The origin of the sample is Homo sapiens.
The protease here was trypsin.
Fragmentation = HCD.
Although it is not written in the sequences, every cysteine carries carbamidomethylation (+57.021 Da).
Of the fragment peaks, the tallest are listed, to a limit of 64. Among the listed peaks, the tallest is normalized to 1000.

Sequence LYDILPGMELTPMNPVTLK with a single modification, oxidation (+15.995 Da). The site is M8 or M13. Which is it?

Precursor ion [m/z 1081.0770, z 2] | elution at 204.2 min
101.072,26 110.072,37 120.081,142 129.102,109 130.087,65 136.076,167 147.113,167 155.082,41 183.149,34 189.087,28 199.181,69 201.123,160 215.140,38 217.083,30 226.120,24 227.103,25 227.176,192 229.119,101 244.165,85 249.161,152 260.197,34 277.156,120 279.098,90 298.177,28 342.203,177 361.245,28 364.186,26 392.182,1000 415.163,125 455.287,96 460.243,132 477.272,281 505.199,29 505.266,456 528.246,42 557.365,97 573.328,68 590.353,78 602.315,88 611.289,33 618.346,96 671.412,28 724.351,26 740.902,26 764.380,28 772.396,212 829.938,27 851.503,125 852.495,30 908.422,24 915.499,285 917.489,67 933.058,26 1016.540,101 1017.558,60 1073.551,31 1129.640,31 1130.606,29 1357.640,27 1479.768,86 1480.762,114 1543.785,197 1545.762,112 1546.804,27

The signal assigned to y(8) at 915.499, y(9) at 1016.540 and y(10) at 1129.640 is compatible with M13 and not with M8. The modification sits at M13, so the peptide is LYDILPGMELTPM(ox)NPVTLK.

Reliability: 0.99
Assignments:
m/z 129.102: y(1)-H2O
m/z 130.087: y(1)-NH3
m/z 136.076: immonium Y
m/z 147.113: y(1)
m/z 155.082: int PG
m/z 199.181: int IL-CO
m/z 201.123: int VT
m/z 215.140: int LT
m/z 227.176: int IL
m/z 229.119: int DI
m/z 249.161: a(2)
m/z 260.197: y(2)
m/z 277.156: b(2)
m/z 279.098: int YD
m/z 298.177: int PVT
m/z 342.203: int DIL
m/z 361.245: y(3)
m/z 364.186: a(3)
m/z 392.182: b(3)
m/z 415.163: int PGME
m/z 477.272: a(4)
m/z 505.266: b(4)
m/z 528.246: int PGMEL
m/z 557.365: y(5)
m/z 590.353: a(5)
m/z 618.346: b(5)
m/z 671.412: y(6)
m/z 772.396: y(14)(2+)
m/z 851.503: y(8)-CH4SO
m/z 915.499: y(8)
m/z 1016.540: y(9)
m/z 1129.640: y(10)
m/z 1543.785: y(14)